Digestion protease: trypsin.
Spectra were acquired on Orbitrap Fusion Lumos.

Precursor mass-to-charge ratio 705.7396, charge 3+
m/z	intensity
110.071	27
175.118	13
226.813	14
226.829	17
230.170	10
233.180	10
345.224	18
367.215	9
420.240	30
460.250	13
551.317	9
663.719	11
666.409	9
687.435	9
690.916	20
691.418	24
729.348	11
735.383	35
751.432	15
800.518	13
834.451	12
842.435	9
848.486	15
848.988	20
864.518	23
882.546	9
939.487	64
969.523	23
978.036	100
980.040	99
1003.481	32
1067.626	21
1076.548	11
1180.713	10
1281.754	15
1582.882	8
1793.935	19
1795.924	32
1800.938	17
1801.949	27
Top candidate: [TMTpro]-DLSDVTLGQFAGK[TMTpro]R [99%]
Theoretical neutral mass: 2114.1981 Da
Error: -0.5 ppm
Matched intensity: 26%
Bond coverage: 8 of 13
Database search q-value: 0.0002
Measured neutral mass: 2114.197 Da
Order taken from the database: S3-D4, G8-Q9, F10-K13
Assignments: 175.118 = y(1), 882.546 = y(5), 1067.626 = y(7), 1180.713 = y(8), 1281.754 = y(9), 690.916 = y(10)^2, 1582.882 = y(12), 848.486 = y(13)^2, 420.240 = b(1), 735.383 = b(4), 834.451 = b(5), 691.418 = y(10)^2+i, 848.988 = y(13)^2+i
Likely interfering peptide: [TMTpro]-M[Oxidation]VVTLIHPIAM[Oxidation]DDGLR/3 at m/z 706.38, with 345.224 = y(3), 460.250 = y(4), 551.317 = b(2), 751.432 = b(4), 864.518 = b(5), 1003.481 = y(9)